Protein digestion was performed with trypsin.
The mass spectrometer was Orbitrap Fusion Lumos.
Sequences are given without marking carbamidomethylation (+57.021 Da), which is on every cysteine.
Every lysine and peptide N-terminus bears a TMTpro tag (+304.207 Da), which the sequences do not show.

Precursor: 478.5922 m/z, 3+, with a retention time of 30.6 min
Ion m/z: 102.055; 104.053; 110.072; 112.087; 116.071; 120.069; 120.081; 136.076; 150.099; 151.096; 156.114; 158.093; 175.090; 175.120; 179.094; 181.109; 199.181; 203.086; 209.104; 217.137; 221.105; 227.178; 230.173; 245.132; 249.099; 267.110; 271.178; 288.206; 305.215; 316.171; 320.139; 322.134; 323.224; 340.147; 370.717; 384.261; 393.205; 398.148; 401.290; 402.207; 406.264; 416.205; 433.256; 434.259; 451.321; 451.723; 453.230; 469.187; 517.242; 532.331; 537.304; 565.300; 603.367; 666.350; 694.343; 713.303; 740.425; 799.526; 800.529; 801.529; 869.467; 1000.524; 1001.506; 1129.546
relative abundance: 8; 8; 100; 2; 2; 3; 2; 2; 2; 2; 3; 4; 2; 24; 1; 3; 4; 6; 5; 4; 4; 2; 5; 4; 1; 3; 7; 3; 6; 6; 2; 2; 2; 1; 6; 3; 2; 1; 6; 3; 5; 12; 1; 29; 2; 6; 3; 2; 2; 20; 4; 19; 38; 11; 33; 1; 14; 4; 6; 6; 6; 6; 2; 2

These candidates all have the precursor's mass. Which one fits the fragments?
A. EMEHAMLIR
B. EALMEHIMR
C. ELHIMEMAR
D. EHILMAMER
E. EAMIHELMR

Final answer: A, EMEHAMLIR. The b and y ions that match come to 14 for A, 3 for B, 3 for C, 3 for D and 3 for E.

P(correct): 99%
Peak labels: 102.06 -> imm E; 104.05 -> imm M; 110.07 -> imm H; 112.09 -> imm R-NH3; 158.09 -> y1-NH3; 175.09 -> internal-AM-CO; 175.12 -> y1; 181.11 -> internal-HA-CO; 199.18 -> internal-LI-CO; 203.09 -> internal-AM; 209.10 -> internal-HA; 217.14 -> internal-ML-CO; 227.18 -> internal-LI; 245.13 -> internal-ML; 249.10 -> internal-EH-H2O; 267.11 -> internal-EH; 271.18 -> y2-NH3; 288.21 -> y2; 305.22 -> tag ion; 316.17 -> internal-AML; 340.15 -> internal-HAM; 370.72 -> y6^2+; 384.26 -> y3-NH3; 398.15 -> internal-MEH; 401.29 -> y3; 406.26 -> a1; 416.21 -> b4^2+; 434.26 -> b1; 451.72 -> b5^2+; 453.23 -> internal-HAML; 469.19 -> internal-MEHA; 517.24 -> b6^2+; 532.33 -> y4; 537.30 -> a2; 565.30 -> b2; 603.37 -> y5; 666.35 -> a3; 694.34 -> b3; 740.43 -> y6; 869.47 -> y7